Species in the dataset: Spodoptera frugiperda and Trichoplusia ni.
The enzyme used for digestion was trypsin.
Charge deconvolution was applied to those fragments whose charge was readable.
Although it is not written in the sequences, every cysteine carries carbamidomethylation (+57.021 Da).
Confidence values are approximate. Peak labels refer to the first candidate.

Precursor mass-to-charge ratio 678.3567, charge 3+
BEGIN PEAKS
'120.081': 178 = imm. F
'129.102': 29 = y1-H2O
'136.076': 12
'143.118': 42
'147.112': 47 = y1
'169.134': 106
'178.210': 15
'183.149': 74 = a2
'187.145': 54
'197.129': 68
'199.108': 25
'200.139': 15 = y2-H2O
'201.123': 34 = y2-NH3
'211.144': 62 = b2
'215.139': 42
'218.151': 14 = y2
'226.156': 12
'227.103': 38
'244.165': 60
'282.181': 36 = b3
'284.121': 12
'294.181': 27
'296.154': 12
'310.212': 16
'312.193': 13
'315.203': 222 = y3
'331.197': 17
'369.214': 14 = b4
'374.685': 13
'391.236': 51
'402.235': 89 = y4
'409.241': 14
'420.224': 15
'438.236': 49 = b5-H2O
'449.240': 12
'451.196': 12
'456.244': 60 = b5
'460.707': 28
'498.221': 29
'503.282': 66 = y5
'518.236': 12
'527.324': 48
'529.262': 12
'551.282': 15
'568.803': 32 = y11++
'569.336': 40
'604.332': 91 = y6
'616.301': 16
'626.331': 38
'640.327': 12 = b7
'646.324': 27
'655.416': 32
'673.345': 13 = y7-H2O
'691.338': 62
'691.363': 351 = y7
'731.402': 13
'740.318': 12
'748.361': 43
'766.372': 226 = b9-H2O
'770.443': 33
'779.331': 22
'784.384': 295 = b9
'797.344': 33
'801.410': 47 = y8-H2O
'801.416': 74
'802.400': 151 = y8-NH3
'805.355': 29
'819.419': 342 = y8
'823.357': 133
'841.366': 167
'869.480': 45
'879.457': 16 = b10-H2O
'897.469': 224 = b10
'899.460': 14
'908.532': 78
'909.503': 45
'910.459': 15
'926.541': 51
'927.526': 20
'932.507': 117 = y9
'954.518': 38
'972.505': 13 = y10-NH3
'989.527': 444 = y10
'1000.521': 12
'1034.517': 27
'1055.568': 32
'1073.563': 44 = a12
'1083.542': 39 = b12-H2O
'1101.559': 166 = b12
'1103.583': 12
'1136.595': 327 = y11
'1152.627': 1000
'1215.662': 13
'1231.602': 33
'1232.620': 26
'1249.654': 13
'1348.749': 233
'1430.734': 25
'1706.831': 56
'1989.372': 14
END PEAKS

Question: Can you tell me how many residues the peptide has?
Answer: A total of 21 residues.

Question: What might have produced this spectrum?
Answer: PIASSPSSGIFGIQSTTSPAK
ID confidence: 0.99
Could also be: none in contention

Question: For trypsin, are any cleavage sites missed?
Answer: Missed cleavages: none.

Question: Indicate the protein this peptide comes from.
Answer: Nuclear pore complex protein Nup50-like (LOC113507998, A0A7E5X0P3, Trichoplusia ni), residues 109 to 129.

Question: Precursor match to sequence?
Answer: The theoretical value, m/z 678.3565, yields a relative error of +0.3 ppm.